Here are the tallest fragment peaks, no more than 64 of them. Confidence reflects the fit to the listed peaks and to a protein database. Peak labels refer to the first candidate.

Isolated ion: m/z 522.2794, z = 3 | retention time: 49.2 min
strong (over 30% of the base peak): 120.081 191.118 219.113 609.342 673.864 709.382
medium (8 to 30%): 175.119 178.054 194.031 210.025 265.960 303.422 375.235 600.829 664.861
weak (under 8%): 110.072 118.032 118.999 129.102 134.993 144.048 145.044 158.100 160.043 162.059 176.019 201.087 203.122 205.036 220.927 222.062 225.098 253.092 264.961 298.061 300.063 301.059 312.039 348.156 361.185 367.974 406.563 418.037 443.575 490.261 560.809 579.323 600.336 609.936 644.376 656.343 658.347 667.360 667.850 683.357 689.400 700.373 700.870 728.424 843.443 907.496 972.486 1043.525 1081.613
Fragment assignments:
F immonium 120.081
y11(2+) 609.342
y13(2+) 709.382
a2 191.118
y12(2+) 673.864
b2 219.113
y3 375.235
y11-NH3(2+) 600.829
y1 175.119
y12-H2O(2+) 664.861
y4 490.261
y11(3+) 406.563
y13-NH3(2+) 700.870
y13-H2O(2+) 700.373
y8 907.496
y6 689.400
int. AE 201.087
b3 348.156
Interpretation: FAEPGRAFAKDSIR
Confidence in the match: almost certain, 99%
Chemical formula: C70H109N21O20 | Precursor error: +0.4 ppm | Backbone bonds with an ion: 8 of 13 | Source protein: Protein transport protein Sec61 gamma-2 subunit (Dvir\GJ16006, B4MAY8) | Residues: 7-20 | Protein's organism: Drosophila virilis | Order not fixed by the main ion series: P4-R6, A7-F8, A9-K10, S12-I13

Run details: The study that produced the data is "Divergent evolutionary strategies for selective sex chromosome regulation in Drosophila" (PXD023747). This sample is of Drosophila virilis origin. Sample details: treatment: FLAG pull-down of MSL2vir-FLAG; extract: anti-FLAG affinity purification, on-bead tryptic digest. Enzyme: trypsin. Fragmentation by HCD; spectra measured on Q Exactive HF.